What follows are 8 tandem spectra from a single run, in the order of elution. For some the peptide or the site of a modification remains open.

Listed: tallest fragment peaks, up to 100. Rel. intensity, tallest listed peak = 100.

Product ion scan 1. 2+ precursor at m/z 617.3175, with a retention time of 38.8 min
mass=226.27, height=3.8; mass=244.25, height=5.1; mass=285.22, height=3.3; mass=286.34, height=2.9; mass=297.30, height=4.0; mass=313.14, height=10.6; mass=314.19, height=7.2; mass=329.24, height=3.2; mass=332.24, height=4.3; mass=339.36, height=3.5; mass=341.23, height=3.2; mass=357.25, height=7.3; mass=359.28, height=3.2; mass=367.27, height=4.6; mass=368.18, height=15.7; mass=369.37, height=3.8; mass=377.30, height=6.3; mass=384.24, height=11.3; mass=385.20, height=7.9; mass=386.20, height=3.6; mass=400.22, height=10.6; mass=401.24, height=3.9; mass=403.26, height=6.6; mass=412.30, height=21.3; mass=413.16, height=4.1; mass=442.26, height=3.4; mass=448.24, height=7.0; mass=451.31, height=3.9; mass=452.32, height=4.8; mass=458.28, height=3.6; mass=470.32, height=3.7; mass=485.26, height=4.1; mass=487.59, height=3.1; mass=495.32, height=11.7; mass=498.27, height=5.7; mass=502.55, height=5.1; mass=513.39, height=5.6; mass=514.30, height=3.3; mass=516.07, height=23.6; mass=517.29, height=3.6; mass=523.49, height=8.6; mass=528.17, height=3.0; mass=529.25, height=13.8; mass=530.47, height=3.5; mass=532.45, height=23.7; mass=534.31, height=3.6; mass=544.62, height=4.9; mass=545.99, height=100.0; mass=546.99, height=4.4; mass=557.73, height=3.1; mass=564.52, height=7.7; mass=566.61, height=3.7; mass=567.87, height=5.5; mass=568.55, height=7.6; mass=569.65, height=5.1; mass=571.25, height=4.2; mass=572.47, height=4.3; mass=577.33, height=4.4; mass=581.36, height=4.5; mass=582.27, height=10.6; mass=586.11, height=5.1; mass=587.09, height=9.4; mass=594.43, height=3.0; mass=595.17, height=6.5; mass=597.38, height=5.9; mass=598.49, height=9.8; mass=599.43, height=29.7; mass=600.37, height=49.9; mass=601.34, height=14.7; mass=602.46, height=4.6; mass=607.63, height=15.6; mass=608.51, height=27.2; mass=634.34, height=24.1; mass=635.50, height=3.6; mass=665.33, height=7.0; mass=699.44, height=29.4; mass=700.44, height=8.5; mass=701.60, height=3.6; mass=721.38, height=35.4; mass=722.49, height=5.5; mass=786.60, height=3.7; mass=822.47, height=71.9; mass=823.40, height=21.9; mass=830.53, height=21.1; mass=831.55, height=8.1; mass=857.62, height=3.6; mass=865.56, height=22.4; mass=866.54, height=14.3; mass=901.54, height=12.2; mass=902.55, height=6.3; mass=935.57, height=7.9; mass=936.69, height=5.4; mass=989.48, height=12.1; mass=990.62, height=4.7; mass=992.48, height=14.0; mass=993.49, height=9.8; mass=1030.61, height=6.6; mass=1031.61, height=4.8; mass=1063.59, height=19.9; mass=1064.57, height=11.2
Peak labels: {"y3": 377.30, "a5": 384.24, "b5": 412.30, "b5 isotope": 413.16, "y4": 448.24, "b6-H2O": 495.32, "b6": 513.39, "y11-H2O 2+": 523.49, "y11 2+": 532.45, "y5": 577.33, "b7-H2O": 582.27, "b7": 600.37, "b7 isotope": 601.34, "precursor-H2O 2+": 608.51, "y6": 634.34, "y6 isotope": 635.50, "y7": 721.38, "y7 isotope": 722.49, "y8": 822.47, "y8 isotope": 823.40, "b10": 857.62, "y9": 935.57, "y9 isotope": 936.69, "y10": 992.48, "y10 isotope": 993.49, "y11": 1063.59, "y11 isotope": 1064.57}
Top candidate: VAAGLTSGEATEK
Probability: 0.99
Mods: none
Formula: C51H88N14O21
Source protein: Alkaline phosphatase (MXAN_1389, Q1DCH7)
Protein's organism: Myxococcus xanthus
Specificity: one end was not made by the enzyme

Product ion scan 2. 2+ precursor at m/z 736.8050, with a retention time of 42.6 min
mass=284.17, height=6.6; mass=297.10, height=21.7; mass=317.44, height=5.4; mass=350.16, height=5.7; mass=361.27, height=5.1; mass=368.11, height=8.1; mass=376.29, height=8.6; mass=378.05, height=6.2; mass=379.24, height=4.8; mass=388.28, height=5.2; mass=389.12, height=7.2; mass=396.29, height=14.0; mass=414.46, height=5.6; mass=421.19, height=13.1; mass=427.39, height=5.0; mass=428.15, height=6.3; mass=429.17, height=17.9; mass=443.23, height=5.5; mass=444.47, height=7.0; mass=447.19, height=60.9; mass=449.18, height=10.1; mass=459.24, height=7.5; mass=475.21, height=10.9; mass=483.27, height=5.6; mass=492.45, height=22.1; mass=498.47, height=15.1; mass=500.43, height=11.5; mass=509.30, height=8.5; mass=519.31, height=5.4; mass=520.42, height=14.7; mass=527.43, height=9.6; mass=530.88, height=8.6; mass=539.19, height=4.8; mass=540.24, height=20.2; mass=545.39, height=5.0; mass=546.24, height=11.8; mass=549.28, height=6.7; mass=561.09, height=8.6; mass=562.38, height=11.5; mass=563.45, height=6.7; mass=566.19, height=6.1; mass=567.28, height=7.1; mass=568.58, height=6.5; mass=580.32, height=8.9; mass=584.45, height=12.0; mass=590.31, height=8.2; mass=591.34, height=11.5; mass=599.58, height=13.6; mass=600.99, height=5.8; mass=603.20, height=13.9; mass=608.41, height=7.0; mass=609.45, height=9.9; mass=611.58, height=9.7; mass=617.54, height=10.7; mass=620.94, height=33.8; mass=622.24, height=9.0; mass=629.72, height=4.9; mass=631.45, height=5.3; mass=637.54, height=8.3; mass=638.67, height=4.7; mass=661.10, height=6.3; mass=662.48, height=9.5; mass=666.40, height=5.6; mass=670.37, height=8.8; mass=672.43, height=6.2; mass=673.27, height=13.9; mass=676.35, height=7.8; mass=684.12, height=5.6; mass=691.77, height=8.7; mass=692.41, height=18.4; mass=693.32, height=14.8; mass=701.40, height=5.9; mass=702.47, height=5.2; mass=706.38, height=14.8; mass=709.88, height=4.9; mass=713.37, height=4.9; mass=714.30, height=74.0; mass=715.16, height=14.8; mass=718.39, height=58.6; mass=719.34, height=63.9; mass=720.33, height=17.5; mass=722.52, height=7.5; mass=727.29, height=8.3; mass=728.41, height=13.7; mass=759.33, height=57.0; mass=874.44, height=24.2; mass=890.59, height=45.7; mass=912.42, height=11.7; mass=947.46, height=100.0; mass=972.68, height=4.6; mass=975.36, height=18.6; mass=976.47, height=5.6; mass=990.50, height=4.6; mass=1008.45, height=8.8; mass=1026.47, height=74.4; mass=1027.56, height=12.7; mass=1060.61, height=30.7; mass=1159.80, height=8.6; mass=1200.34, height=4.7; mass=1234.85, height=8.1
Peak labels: {"a3": 284.17, "y3": 350.16, "y4-H2O": 429.17, "y4": 447.19, "y5": 561.09, "b7": 714.30, "b7 isotope": 715.16, "y7": 759.33, "y8": 874.44, "b9": 912.42, "y9": 975.36, "y9 isotope": 976.47, "b10-H2O": 1008.45, "b10": 1026.47, "b10 isotope": 1027.56}
Top candidate: VDPGETDPTNPDTD
Probability: 0.99
Mods: none
Formula: C59H89N15O29
Source protein: Lipoprotein (MXAN_0962, Q1DDQ0)
Protein's organism: Myxococcus xanthus
Specificity: one end was not made by the enzyme

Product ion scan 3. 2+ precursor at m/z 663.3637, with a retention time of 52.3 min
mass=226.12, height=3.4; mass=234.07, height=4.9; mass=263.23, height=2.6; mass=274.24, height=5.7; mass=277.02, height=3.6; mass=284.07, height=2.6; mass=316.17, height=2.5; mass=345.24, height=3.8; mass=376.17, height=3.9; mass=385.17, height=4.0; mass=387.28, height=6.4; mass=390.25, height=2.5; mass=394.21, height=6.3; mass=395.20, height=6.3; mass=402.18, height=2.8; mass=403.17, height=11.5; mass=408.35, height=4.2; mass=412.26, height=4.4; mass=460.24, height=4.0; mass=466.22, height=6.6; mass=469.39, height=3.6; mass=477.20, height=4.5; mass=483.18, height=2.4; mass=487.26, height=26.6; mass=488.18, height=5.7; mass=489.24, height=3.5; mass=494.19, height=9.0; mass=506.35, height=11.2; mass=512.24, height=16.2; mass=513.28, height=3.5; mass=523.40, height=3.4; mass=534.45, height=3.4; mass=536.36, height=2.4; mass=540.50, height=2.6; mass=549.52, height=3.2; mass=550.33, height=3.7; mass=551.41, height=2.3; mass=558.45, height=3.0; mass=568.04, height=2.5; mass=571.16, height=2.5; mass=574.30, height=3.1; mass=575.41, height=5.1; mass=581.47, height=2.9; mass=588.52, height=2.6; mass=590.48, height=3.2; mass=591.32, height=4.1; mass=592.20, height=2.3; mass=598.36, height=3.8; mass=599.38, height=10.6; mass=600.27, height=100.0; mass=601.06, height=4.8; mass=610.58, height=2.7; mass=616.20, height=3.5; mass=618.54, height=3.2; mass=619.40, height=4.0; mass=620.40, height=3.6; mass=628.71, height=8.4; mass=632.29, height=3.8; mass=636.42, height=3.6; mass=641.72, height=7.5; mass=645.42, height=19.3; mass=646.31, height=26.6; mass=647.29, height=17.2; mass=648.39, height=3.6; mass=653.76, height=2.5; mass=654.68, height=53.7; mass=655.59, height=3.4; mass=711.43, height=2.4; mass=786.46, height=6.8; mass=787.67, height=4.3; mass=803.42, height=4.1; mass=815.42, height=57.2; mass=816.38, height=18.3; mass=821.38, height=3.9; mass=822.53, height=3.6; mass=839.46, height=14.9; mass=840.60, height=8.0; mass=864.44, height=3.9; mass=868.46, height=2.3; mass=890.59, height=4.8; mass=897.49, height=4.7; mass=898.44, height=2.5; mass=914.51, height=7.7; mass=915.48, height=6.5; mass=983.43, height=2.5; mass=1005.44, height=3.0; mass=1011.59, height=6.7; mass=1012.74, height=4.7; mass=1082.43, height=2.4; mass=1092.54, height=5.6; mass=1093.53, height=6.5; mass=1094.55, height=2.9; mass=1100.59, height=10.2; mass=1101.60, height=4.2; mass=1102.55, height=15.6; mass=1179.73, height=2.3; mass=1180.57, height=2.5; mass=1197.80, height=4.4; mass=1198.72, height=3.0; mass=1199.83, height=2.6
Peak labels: {"b2": 226.12, "y2": 234.07, "y3-NH3": 316.17, "y4": 390.25, "b3-H2O": 394.21, "b3-NH3": 395.20, "b3": 412.26, "y5": 487.26, "y5 isotope": 488.18, "a4": 512.24, "y6-H2O": 598.36, "y11 2+ or y6-NH3": 599.38, "precursor-H2O 2+": 654.68, "y7-H2O": 711.43, "y8": 786.46, "b7-H2O": 821.38, "b7": 839.46, "b7 isotope": 840.60, "y9-NH3": 897.49, "y9-NH3 isotope": 898.44, "y9": 914.51, "b10": 1092.54, "y10": 1100.59, "y10 isotope": 1101.60, "y11-NH3": 1180.57}
Top candidate: KPWQGIEPGVSK
Probability: 0.99
Mods: none
Formula: C61H96N16O17
Source protein: Uncharacterized protein (MXAN_3022, Q1D7Z2)
Protein's organism: Myxococcus xanthus
Specificity: one end was not made by the enzyme

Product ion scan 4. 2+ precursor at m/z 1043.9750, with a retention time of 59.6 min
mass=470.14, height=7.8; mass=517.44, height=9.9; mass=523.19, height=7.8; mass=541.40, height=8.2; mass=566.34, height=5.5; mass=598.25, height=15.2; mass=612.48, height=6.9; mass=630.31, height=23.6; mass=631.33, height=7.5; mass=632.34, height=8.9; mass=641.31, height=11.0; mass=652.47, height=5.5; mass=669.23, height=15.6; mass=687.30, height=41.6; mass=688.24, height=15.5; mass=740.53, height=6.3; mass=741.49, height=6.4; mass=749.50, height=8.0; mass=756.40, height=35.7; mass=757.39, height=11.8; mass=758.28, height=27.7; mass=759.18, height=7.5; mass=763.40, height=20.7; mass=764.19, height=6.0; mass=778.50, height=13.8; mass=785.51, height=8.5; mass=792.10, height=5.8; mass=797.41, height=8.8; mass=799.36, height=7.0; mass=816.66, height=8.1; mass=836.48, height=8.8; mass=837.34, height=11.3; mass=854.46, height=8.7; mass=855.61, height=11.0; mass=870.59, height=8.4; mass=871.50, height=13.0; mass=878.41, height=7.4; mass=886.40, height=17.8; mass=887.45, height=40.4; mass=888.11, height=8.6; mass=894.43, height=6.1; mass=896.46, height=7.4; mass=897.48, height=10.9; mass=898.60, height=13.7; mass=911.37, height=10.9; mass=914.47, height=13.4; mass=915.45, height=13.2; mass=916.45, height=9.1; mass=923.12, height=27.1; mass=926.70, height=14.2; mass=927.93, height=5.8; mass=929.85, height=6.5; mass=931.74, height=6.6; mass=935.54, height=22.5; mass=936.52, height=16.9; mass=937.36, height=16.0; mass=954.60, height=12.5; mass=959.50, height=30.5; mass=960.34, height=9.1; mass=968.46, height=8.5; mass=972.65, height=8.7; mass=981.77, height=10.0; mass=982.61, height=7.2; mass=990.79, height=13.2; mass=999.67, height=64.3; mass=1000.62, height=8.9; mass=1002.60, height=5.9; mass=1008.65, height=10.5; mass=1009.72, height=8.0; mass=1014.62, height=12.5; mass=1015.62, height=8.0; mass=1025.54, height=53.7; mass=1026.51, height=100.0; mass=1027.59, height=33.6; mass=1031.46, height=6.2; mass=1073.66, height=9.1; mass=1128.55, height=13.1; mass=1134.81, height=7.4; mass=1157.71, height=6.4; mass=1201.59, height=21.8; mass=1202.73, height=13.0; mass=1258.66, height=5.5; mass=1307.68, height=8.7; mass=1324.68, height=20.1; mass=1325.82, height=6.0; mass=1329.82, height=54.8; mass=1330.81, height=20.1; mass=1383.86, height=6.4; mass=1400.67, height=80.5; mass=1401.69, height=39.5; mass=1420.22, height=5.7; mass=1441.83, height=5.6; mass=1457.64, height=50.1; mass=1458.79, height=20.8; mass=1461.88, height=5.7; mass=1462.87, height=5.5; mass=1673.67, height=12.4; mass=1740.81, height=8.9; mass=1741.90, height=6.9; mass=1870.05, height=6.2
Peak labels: {"a6": 598.25, "y5": 630.31, "y5 isotope": 631.33, "y6-H2O": 669.23, "y6": 687.30, "y6 isotope": 688.24, "y7": 758.28, "y7 isotope": 759.18, "b7": 763.40, "y16 2+": 837.34, "y9": 886.40, "y17 2+": 894.43, "y18 2+": 923.12, "b18 2+": 935.54, "b9": 959.50, "b9 isotope": 960.34, "b19 2+": 999.67, "y10": 1014.62, "y10 isotope": 1015.62, "b10": 1073.66, "y11": 1128.55, "b11": 1201.59, "b11 isotope": 1202.73, "b12": 1258.66, "y13": 1324.68, "y13 isotope": 1325.82, "b13": 1329.82, "b13 isotope": 1330.81, "b14": 1400.67, "b14 isotope": 1401.69, "b15": 1457.64, "b15 isotope": 1458.79, "y16": 1673.67, "b17": 1740.81, "b17 isotope": 1741.90, "b18": 1870.05}
Top candidate: IEGNPDHPVNQGAAGPWEQA
Probability: 0.99
Mods: none
Formula: C90H131N27O31
Source protein: Molybdopterin oxidoreductase, iron-sulfur binding subunit (MXAN_6079, Q1CZF9)
Protein's organism: Myxococcus xanthus
Specificity: one end was not made by the enzyme

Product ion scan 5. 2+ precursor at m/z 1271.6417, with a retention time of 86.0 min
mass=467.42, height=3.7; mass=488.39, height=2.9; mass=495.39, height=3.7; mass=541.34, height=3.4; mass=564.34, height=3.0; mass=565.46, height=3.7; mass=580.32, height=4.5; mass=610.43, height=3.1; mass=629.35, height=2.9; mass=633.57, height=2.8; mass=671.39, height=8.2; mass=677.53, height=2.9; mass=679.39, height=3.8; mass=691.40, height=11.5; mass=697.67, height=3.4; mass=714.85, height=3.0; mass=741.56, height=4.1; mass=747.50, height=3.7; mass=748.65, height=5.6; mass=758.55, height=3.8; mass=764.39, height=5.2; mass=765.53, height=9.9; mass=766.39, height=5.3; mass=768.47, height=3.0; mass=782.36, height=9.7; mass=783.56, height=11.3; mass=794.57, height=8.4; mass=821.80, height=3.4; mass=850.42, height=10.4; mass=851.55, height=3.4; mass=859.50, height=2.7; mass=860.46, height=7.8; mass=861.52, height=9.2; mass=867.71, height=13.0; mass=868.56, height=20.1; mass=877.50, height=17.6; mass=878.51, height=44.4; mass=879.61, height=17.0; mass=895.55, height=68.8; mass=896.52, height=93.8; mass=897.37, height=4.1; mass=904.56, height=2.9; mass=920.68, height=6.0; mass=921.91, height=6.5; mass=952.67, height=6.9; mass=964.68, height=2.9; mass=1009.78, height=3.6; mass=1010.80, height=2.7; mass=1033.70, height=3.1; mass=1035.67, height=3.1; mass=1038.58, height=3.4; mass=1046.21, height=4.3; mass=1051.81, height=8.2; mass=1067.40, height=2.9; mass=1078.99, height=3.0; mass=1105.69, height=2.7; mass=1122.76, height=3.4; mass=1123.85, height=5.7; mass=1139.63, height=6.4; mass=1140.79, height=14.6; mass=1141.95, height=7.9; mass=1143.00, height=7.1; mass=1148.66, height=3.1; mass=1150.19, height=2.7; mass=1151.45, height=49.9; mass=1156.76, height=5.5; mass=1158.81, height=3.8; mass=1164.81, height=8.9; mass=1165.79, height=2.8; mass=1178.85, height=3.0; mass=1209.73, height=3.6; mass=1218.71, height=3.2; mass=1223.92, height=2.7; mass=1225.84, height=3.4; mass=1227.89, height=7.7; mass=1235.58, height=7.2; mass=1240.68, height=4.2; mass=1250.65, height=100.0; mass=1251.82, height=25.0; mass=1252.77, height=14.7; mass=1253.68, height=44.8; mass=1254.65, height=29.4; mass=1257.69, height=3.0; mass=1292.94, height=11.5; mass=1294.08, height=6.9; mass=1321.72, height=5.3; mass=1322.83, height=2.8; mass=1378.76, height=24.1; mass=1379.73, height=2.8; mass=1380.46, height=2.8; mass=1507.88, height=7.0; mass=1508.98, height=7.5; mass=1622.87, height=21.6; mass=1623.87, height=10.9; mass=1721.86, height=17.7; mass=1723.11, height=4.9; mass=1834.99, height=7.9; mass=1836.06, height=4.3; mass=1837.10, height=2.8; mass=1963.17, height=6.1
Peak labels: {"b4": 467.42, "b5": 580.32, "b6-NH3": 691.40, "y6": 768.47, "y17 2+": 861.52, "b8": 920.68, "y8": 952.67, "b9": 1035.67, "y20 2+": 1038.58, "y22 2+": 1151.45, "b10": 1164.81, "b10 isotope": 1165.79, "y12": 1250.65, "y12 isotope": 1251.82, "b12": 1292.94, "b12 isotope": 1294.08, "y13": 1321.72, "y13 isotope": 1322.83, "y14": 1378.76, "y14 isotope": 1379.73, "y15": 1507.88, "y15 isotope": 1508.98, "y16": 1622.87, "y16 isotope": 1623.87, "y17": 1721.86, "y18": 1834.99, "y18 isotope": 1836.06}
Top candidate: LQPQLQIVDEGAPSGGPSSDMFLR
Probability: 0.99
Mods: none
Formula: C110H176N30O37S
Source protein: Porin (MXAN_5855, Q1D031)
Protein's organism: Myxococcus xanthus
Specificity: one end was not made by the enzyme

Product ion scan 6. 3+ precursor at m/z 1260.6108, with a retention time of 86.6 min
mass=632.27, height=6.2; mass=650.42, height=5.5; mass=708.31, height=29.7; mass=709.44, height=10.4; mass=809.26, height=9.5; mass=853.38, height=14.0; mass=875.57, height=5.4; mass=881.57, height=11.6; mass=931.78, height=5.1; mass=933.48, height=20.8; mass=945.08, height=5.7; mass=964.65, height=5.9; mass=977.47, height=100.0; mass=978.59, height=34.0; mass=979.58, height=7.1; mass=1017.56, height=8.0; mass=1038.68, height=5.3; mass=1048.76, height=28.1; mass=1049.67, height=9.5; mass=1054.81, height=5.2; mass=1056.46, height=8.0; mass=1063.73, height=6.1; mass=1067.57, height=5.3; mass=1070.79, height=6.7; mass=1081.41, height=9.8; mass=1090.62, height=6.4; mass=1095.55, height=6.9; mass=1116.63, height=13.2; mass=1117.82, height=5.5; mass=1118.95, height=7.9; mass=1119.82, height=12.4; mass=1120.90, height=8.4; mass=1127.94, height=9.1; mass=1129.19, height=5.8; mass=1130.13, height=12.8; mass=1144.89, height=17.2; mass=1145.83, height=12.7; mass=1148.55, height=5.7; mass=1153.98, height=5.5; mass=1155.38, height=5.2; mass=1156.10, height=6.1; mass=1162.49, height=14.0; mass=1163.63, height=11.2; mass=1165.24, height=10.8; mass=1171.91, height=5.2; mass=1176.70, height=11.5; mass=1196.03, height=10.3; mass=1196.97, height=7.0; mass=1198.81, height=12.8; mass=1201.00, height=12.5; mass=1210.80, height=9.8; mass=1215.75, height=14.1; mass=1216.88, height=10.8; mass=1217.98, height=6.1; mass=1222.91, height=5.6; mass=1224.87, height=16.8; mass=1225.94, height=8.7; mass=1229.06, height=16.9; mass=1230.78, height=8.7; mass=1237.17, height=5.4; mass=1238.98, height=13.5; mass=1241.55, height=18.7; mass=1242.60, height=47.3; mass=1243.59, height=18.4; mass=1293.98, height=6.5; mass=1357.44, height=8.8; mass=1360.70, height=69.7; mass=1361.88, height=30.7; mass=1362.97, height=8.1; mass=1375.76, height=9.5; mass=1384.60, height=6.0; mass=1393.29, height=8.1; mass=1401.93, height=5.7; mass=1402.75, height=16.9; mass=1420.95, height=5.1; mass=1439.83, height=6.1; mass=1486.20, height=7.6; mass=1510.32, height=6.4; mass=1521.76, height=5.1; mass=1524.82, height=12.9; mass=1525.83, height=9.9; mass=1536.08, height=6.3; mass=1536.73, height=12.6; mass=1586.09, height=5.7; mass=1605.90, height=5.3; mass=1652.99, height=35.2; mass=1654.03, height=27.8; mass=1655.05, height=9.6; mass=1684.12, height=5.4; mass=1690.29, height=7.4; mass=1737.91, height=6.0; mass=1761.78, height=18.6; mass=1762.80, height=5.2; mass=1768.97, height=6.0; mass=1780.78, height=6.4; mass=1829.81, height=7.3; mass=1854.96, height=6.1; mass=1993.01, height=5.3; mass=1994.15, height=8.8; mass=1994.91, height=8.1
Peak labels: {"y12 2+": 632.27, "y5": 708.31, "y5 isotope": 709.44, "y6": 809.26, "y17 2+": 881.57, "y8": 977.47, "y8 isotope": 978.59, "b10": 1067.57, "y21-H2O 2+": 1118.95, "y21 2+": 1127.94, "b21 2+": 1130.13, "y11": 1176.70, "y13": 1360.70, "y13 isotope": 1361.88, "b14": 1524.82, "b14 isotope": 1525.83, "b30 2+": 1536.73, "y31 2+": 1652.99, "y17": 1761.78, "y17 isotope": 1762.80, "b17": 1854.96}
Top candidate: IDVFPGPIIDKETVENSYGPSC[Carbamidomethyl]PSGAAPATPC[Carbamidomethyl]YLR at M+1
Probability: 0.65
Lower-ranked matches: IDVFPGPIIDKETVEN[Deamidated]SYGPSC[Carbamidomethyl]PSGAAPATPC[Carbamidomethyl]YLR, 0.20
Deamidation and a 13C precursor both add about 1 Da.

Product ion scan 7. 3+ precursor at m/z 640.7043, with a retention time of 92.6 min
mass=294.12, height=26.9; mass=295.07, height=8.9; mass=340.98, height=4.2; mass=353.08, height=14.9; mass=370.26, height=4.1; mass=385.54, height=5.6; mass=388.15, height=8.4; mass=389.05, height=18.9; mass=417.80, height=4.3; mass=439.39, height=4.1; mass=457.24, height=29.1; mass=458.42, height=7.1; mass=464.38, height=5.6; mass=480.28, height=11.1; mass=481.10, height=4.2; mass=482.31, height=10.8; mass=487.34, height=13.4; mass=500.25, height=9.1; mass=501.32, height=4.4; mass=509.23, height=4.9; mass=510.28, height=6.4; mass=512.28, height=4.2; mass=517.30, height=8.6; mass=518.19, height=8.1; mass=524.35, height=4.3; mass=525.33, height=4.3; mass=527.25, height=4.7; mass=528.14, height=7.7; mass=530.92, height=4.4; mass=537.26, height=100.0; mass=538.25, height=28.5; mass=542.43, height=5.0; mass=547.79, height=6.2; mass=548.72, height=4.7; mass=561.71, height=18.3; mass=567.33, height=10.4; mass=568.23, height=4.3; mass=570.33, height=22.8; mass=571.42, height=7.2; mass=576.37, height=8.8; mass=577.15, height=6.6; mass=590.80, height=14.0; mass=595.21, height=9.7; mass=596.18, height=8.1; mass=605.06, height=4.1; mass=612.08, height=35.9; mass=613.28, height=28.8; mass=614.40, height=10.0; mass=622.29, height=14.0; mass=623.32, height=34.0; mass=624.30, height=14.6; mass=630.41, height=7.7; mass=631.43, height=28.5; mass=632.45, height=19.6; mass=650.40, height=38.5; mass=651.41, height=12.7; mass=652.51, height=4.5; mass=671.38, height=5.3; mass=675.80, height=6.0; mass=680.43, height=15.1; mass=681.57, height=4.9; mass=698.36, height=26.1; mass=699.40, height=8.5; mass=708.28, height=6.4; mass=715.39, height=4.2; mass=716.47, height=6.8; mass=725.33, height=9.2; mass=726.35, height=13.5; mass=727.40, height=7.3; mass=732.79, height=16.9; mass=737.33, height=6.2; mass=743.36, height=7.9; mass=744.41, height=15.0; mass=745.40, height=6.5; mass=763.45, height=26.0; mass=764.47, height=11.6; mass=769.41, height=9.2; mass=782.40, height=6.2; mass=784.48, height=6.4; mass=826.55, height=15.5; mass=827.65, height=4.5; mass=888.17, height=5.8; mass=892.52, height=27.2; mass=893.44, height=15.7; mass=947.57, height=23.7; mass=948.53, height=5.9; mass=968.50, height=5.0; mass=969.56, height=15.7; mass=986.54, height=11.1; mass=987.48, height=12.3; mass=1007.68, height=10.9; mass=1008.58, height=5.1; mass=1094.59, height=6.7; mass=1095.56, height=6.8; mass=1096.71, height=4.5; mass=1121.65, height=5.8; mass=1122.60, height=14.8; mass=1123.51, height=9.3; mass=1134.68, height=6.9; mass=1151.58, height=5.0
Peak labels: {"y5": 457.24, "y5 isotope": 458.42, "b5": 482.31, "y10 2+": 487.34, "b11 2+": 547.79, "b12-H2O 2+": 567.33, "y6": 570.33, "y6 isotope": 571.42, "b12 2+": 576.37, "b13 2+": 612.08, "b14 2+": 675.80, "b7 or y7-H2O": 680.43, "y7": 698.36, "y7 isotope": 699.40, "b8": 737.33, "y8": 769.41, "y16 2+": 784.48, "y9": 826.55, "y9 isotope": 827.65, "b10": 947.57, "b10 isotope": 948.53, "b11": 1094.59, "b12": 1151.58}
Top candidate: APLAEVVGPLFGAQIPAAAK
Probability: 0.99
Mods: none
Formula: C90H146N22O24
Specificity: one end was not made by the enzyme

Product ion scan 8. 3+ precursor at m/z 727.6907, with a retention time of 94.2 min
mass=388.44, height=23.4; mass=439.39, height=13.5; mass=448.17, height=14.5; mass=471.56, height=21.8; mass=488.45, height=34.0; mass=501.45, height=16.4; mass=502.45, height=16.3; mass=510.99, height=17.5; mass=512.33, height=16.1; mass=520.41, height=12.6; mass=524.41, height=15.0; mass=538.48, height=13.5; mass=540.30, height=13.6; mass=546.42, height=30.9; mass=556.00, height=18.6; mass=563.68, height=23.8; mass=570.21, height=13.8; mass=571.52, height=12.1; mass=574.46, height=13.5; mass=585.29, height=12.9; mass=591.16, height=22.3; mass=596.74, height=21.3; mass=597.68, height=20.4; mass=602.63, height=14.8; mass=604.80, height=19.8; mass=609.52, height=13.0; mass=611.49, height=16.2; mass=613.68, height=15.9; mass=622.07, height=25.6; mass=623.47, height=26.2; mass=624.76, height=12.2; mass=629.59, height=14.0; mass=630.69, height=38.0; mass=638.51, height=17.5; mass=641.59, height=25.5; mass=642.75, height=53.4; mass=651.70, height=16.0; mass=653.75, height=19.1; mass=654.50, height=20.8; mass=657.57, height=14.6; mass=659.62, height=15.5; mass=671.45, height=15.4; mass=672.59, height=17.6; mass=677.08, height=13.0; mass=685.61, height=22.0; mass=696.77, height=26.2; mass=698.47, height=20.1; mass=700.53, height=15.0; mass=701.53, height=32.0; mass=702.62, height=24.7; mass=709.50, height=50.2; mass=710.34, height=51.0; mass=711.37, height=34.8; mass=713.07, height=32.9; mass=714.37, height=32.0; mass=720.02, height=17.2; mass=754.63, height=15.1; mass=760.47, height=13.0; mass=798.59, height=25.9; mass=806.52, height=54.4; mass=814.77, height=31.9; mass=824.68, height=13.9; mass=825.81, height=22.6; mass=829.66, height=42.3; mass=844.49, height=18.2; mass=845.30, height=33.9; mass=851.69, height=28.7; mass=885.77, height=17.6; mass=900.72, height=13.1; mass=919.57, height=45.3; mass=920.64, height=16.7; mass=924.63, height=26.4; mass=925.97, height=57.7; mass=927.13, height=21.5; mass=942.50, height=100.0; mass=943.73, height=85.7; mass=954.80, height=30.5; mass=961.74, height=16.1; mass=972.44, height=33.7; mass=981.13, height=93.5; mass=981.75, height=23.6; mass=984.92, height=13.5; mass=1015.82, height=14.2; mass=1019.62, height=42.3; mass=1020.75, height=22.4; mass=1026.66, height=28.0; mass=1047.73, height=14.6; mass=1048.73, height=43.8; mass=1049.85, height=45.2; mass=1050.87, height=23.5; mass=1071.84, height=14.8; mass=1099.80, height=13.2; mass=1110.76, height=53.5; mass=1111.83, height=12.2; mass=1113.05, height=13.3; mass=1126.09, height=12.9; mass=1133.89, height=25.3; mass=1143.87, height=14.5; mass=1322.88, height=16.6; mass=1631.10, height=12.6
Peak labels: {"y5": 488.45, "b11 2+": 556.00, "y6": 602.63, "b12 2+": 604.80, "b7": 714.37, "y8": 760.47, "b8": 829.66, "b19 2+ or b9-H2O": 924.63, "b9": 942.50, "b20-H2O 2+": 972.44, "b20 2+": 981.13, "y11": 1071.84, "b11": 1110.76, "b11 isotope": 1111.83, "b13": 1322.88}
Top candidate: SMIGPDIDIPAPDVGTNPGIMA
Probability: 0.90
Mods: none
Formula: C94H153N23O32S2
Source protein: Glu/Leu/Phe/Val dehydrogenase family protein (MXAN_4327, Q1D4C2)
Protein's organism: Myxococcus xanthus
Specificity: one end was not made by the enzyme

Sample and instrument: Taxon: Myxococcus xanthus DK 1622. The sample: strain: DK1622; material: colony cells from interaction zone; medium: CTT agar (1.5%); pairing: wild type with wild type (non-boundary); genotype: wild type. Digestion enzyme: trypsin. Peptides were fragmented with CID and the spectra were recorded on LTQ Orbitrap Velos. MS2 resolution: low (0.5 m/z tolerance).